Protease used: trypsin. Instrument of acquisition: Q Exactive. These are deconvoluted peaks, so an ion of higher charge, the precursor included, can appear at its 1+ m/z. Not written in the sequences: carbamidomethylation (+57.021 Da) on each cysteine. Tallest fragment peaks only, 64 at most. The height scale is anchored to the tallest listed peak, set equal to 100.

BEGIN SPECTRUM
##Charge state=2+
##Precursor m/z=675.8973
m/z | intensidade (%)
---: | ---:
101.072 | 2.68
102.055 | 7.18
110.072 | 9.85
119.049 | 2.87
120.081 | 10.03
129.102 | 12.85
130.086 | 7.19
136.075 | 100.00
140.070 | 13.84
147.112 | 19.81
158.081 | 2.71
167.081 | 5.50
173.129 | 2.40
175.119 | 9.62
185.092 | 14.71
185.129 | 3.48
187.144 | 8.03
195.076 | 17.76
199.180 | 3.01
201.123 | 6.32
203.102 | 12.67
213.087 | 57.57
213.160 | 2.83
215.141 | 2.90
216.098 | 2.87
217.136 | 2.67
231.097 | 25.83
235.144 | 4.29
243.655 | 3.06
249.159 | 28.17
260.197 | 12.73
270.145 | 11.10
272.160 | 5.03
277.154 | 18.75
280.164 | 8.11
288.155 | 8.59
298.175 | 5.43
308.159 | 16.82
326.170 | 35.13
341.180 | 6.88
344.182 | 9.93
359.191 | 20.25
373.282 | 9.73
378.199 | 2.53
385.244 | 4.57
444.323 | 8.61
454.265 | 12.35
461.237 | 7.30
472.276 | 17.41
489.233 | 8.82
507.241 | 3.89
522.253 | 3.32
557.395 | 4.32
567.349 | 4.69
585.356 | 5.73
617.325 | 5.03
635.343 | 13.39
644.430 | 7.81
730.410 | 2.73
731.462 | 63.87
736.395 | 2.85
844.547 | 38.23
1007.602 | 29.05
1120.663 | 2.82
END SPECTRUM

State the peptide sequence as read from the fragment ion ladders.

The precursor's neutral mass is 1349.780 Da, given m/z 675.8973 and charge 2+.

y series (read from the C-terminus; start 19.018, water plus a proton):
y1 147.112: +128.094 = K
y2 260.197: +113.085 = L/I
y3 373.282: +113.085 = L/I
y4 444.323: +71.041 = A
y5 557.395: +113.072 = L/I
y6 644.430: +87.035 = S
y7 731.462: +87.032 = S
y8 844.547: +113.085 = L/I
y9 1007.602: +163.055 = Y
Gap between the last y ion and the whole peptide (MH+): 343.19 = unidentified residues

b ions: N-terminus first, starting mass one proton (1.007):
b2 231.097: +230.090 = a mass that would fit E + T, or M + V
b3 344.182: +113.085 = L/I
b4 507.241: +163.059 = Y

Partial sequence: (230.090 Da)LYLSSLALLK. Read L as L or I.

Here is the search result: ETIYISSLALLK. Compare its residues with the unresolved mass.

230.090 Da is ET, whose residues add up to 230.090.
Peptide mass: 1349.781 Da (calculated).

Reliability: 99%
Fragment ions:
a1 102.055
y1-18 129.102
y1-17 130.086
imm Y 136.075
y1 147.112
internal IS-28 173.129
internal LA 185.129
internal IS 201.123
a2 203.102
b2-18 213.087
b2 231.097
internal IY-28 249.159
y2 260.197
internal ISS-18 270.145
internal SLA 272.160
internal IY 277.154
internal ISS 288.155
b3-18 326.170
b3 344.182
internal SSLA 359.191
y3 373.282
internal TIY 378.199
internal SLAL 385.244
y4 444.323
b4-18 489.233
b4 507.241
y5 557.395
y6 644.430
y7 731.462
y8 844.547
y9 1007.602